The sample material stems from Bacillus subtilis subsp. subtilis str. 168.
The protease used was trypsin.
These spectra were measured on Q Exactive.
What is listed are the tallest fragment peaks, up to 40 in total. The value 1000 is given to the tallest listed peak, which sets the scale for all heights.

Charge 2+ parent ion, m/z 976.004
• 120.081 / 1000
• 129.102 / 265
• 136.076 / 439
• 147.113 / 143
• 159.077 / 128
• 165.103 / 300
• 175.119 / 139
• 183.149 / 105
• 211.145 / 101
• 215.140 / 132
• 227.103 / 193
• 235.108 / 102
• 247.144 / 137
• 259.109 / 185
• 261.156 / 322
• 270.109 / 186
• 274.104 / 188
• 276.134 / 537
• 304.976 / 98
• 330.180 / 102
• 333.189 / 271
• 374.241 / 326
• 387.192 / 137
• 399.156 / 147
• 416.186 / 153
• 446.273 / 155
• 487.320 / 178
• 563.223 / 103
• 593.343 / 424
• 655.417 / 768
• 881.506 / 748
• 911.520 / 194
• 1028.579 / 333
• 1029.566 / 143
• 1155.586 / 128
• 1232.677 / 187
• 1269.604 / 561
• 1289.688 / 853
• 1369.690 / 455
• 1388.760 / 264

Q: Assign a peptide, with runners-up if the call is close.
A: FQGTEVGGFFPEPAILNK - high, 99%

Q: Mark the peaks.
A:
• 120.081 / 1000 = imm F
• 129.102 / 265 = y1-H2O
• 136.076 / 439 = unknown
• 147.113 / 143 = y1
• 159.077 / 128 = int(GT)
• 165.103 / 300 = unknown
• 175.119 / 139 = unknown
• 183.149 / 105 = unknown
• 211.145 / 101 = unknown
• 215.140 / 132 = unknown
• 227.103 / 193 = int(PE)
• 235.108 / 102 = unknown
• 247.144 / 137 = unknown
• 259.109 / 185 = b2-NH3
• 261.156 / 322 = y2
• 270.109 / 186 = unknown
• 274.104 / 188 = unknown
• 276.134 / 537 = b2
• 304.976 / 98 = unknown
• 330.180 / 102 = unknown
• 333.189 / 271 = unknown
• 374.241 / 326 = y3
• 387.192 / 137 = unknown
• 399.156 / 147 = unknown
• 416.186 / 153 = b4-H2O
• 446.273 / 155 = unknown
• 487.320 / 178 = y4
• 563.223 / 103 = unknown
• 593.343 / 424 = unknown
• 655.417 / 768 = y6
• 881.506 / 748 = y8
• 911.520 / 194 = unknown
• 1028.579 / 333 = y9
• 1029.566 / 143 = unknown
• 1155.586 / 128 = unknown
• 1232.677 / 187 = y11
• 1269.604 / 561 = unknown
• 1289.688 / 853 = y12
• 1369.690 / 455 = unknown
• 1388.760 / 264 = y13

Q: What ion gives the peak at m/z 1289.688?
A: m/z 1289.688 is due to y12, that is, the last 12 residues (GGFFPEPAILNK), charge 1+.

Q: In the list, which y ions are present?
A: y1, y2, y3, y4, y6, y8, y9, y11, y12 and y13.

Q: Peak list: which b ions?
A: b2.

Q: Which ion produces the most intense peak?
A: The ion imm F accounts for m/z 120.081: the immonium ion of phenylalanine.